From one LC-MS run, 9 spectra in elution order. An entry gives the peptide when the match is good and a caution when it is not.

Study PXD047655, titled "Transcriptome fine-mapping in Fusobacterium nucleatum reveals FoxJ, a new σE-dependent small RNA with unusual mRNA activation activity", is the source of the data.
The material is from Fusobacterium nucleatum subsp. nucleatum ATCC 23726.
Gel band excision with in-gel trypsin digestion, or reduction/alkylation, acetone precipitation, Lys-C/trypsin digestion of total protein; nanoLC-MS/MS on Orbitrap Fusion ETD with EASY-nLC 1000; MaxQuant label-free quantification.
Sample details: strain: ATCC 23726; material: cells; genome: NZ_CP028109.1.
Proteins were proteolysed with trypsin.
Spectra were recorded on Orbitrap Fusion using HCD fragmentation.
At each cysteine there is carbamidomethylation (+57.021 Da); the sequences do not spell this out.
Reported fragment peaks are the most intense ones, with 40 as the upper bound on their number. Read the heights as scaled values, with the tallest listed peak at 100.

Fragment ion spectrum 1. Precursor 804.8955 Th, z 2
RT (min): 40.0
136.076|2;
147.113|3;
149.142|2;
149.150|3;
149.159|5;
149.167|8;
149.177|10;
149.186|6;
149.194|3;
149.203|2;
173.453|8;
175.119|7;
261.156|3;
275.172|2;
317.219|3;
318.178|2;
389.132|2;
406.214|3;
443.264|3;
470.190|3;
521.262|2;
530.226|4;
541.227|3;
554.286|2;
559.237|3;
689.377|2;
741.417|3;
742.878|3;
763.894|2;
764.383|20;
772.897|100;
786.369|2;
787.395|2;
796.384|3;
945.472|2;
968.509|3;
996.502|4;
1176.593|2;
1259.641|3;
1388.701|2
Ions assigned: y(1) +R at 175.119 | b(9)^2 at 406.214 | b(11) +AN at 996.502 | b(13)-64 at 1176.593 | a(11) at 968.509 | parent-64^2 at 772.897 | parent-17^2 at 796.384
What it could be:
- RAGAPFGPGANPM(ox)HGR (60%)

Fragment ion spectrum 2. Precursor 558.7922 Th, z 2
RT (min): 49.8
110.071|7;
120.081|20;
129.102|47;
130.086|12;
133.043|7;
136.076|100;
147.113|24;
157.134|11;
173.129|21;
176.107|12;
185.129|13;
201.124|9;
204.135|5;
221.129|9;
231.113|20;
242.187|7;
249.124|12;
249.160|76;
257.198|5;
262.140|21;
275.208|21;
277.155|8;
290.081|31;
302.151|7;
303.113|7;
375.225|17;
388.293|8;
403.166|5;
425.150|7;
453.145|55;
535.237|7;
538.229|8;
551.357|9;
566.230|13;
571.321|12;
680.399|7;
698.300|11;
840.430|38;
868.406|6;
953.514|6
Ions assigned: y(1) +K at 147.113 | y(2) +K at 275.208 | y(3) +I at 388.293 | y(4) +Y at 551.357 | y(5) +E at 680.399 | y(6) +C at 840.430 | y(7) +I at 953.514 | b(2) +YI at 277.155 | b(4) +CE at 566.230 | y(1)-18 at 129.102 | y(1)-17 at 130.086 | y(2)-18 at 257.198 | a(2) at 249.160 | int. IK at 242.187 | int. CE at 290.081 | int. ICE at 403.166 | int. CEY at 453.145 | imm. C(cam) at 133.043 | imm. Y at 136.076
What it could be:
- YICEYIKK (99%)
Mods: only the fixed ones
Calculated monoisotopic mass: 1115.5685 Da
Backbone bonds with an ion: 7 of 7

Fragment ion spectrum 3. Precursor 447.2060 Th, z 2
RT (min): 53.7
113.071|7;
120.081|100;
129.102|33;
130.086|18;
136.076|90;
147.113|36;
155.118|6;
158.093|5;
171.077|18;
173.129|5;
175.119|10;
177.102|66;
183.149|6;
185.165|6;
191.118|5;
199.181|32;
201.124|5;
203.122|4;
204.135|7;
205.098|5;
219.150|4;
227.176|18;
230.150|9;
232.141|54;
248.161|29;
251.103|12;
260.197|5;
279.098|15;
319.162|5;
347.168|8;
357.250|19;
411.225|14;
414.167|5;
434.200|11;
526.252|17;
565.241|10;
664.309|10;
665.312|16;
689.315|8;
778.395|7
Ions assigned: y(1) +K at 147.113 | y(2) +T at 248.161 | y(3) +Y at 411.225 | y(4) +D at 526.252 | y(5) +Y at 689.315 | b(2) +GF at 205.098 | y(1)-18 at 129.102 | y(1)-17 at 130.086 | y(2)-18 at 230.150 | a(2) at 177.102 | int. YD-28 at 251.103 | int. YD at 279.098 | imm. F at 120.081 | imm. Y at 136.076
What it could be:
- GFYDYTK (98%)
Mods: none
Calculated monoisotopic mass: 892.3967 Da
Backbone bonds with an ion: 5 of 6

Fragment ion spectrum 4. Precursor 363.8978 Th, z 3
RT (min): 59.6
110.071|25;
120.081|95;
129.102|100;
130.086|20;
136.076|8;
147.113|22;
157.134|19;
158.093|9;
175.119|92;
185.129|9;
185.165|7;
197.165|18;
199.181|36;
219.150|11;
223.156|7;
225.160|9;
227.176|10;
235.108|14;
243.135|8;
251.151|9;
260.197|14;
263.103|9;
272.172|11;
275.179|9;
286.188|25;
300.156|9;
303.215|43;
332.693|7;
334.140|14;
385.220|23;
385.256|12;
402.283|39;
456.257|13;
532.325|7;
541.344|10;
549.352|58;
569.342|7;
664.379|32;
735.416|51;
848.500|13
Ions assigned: y(1) +R at 175.119 | y(2) +K at 303.215 | y(3) +V at 402.283 | y(4) +F at 549.352 | y(4)^2 at 275.179 | y(5) +D at 664.379 | y(5)^2 at 332.693 | y(6) +A at 735.416 | y(7) +L at 848.500 | y(1)-17 at 158.093 | y(2)-17 at 286.188 | y(3)-17 at 385.256 | y(4)-17 at 532.325 | b(2)-17 at 225.160 | int. LA-28 at 157.134 | int. LA at 185.129 | int. LL-28 at 199.181 | int. LL at 227.176 | int. DF-28 at 235.108 | int. DF at 263.103 | int. LAD at 300.156 | int. ADF at 334.140 | imm. F at 120.081
What it could be:
- KLLADFVKR (99%)
Mods: none
Calculated monoisotopic mass: 1088.6706 Da
Backbone bonds with an ion: 7 of 8

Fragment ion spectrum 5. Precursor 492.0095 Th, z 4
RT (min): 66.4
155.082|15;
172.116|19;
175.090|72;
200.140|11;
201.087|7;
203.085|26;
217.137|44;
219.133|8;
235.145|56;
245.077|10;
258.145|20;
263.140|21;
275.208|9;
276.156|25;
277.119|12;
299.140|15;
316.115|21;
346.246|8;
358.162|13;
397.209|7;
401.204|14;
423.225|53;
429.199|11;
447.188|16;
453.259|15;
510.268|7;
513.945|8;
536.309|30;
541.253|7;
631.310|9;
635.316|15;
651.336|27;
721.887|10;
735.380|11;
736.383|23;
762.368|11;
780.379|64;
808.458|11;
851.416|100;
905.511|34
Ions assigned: y(2) +KK at 275.208 | y(3) +A at 346.246 | y(7) at 808.458 | y(8) +P at 905.511 | y(8)^2 at 453.259 | y(13)^2 at 721.887 | y(14)^3 +P at 513.945 | b(2) +VY at 263.140 | a(2) at 235.145
What it could be:
- VYYPGLETHPGYEIAKK (90%)
Mods: none
Calculated monoisotopic mass: 1964.0044 Da
Backbone bonds with an ion: 7 of 16
Likely also present: MAEDIFEK (2+), giving b(2) at 203.085 | y(2) at 276.156 | y(3) at 423.225 | y(4) at 536.309 | y(5) at 651.336 | y(6) at 780.379 | y(7) at 851.416

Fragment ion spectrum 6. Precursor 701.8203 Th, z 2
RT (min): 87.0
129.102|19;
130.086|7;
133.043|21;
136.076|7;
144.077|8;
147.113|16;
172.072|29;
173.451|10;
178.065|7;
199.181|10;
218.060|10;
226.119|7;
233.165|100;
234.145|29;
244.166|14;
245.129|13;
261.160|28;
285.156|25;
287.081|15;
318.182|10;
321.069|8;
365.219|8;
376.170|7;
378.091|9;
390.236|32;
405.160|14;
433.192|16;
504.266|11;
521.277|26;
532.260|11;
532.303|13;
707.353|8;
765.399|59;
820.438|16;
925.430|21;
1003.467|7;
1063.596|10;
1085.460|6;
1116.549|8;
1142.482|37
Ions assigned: y(1) +K at 147.113 | y(2) +S at 234.145 | y(4) +GV at 390.236 | y(5) +M at 521.277 | y(7) +PF at 765.399 | y(8) +C at 925.430 | y(9) +C at 1085.460 | y(10) +G at 1142.482 | b(2) +FL at 261.160 | b(3) +G at 318.182 | y(1)-18 at 129.102 | y(1)-17 at 130.086 | a(2) at 233.165 | int. GC at 218.060 | int. PF at 245.129 | int. CC at 321.069 | int. PFM at 376.170 | int. GCC at 378.091 | int. CPF at 405.160 | int. PFMG at 433.192 | int. PFMGV at 532.260 | imm. C(cam) at 133.043
What it could be:
- FLGCCPFMGVSK (99%)
Mods: only the fixed ones
Calculated monoisotopic mass: 1401.6243 Da
Backbone bonds with an ion: 8 of 11

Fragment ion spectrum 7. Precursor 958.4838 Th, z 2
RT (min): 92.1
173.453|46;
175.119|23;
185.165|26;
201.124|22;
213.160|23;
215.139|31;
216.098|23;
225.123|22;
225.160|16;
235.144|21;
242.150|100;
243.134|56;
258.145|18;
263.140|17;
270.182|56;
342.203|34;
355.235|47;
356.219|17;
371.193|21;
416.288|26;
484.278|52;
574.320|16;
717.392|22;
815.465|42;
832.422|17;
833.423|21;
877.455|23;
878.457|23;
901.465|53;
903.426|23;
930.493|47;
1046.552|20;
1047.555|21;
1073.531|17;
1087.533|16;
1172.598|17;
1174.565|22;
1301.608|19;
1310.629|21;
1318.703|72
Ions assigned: y(5) at 574.320 | y(8) +PTE at 901.465 | y(10) +GE at 1087.533 | y(11) +S at 1174.565 | b(3) +LGV at 270.182 | y(2)-18 at 258.145
What it could be:
- LGVIVEMSGEPTEANLEK (90%)
Mods: none
Calculated monoisotopic mass: 1914.9608 Da
Backbone bonds with an ion: 5 of 17

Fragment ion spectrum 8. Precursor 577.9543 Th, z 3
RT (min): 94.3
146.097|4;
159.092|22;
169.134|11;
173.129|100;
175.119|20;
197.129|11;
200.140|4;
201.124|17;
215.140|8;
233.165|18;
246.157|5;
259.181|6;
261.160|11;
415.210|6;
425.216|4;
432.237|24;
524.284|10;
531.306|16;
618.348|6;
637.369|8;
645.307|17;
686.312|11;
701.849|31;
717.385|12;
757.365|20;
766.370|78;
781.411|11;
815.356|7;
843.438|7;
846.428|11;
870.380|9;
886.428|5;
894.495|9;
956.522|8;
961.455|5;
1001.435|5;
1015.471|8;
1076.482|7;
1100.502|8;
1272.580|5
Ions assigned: y(1) +R at 175.119 | y(2) +A at 246.157 | y(3) +W at 432.237 | y(4) +V at 531.306 | y(5) +W at 717.385 | y(6) +E at 846.428 | y(7) +D at 961.455 | y(8) +D at 1076.482 | y(10)^2 +GR at 645.307 | y(11)^2 +L at 701.849 | y(12)^2 +E at 766.370 | b(2) +SI at 201.124 | b(8) at 886.428 | b(9) +E at 1015.471 | y(3)-17 at 415.210 | y(10)-17 at 1272.580 | y(12)-18^2 at 757.365 | a(2) at 173.129 | imm. W at 159.092
What it could be:
- SIELGRDDEWVWAR (99%)
Mods: none
Calculated monoisotopic mass: 1730.8376 Da
Backbone bonds with an ion: 11 of 13

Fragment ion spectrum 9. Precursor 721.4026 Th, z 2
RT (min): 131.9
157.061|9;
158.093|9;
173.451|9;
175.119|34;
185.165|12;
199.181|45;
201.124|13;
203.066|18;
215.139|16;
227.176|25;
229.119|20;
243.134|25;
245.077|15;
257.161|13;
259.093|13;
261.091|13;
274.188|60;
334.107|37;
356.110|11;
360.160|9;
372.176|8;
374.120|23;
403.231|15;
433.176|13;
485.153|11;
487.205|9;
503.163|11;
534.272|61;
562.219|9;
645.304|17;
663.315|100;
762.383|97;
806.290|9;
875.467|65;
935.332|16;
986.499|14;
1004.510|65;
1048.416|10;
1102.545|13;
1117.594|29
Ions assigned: y(10) at 1102.545 | b(2) +IL at 227.176 | a(2) at 199.181
What it could be:
- ILIGGAMMFTFLK (60%)
Likely also present: SDMVEDEELLELVEMEVR (3+), giving y(1) at 175.119 | b(2) at 203.066 | y(2) at 274.188 | b(3) at 334.107 | y(3) at 403.231 | b(4) at 433.176 | y(4) at 534.272 | b(5) at 562.219 | y(5) at 663.315 | y(6) at 762.383 | b(7) at 806.290 | y(7) at 875.467 | b(8) at 935.332 | y(8) at 1004.510 | b(9) at 1048.416 | y(9) at 1117.594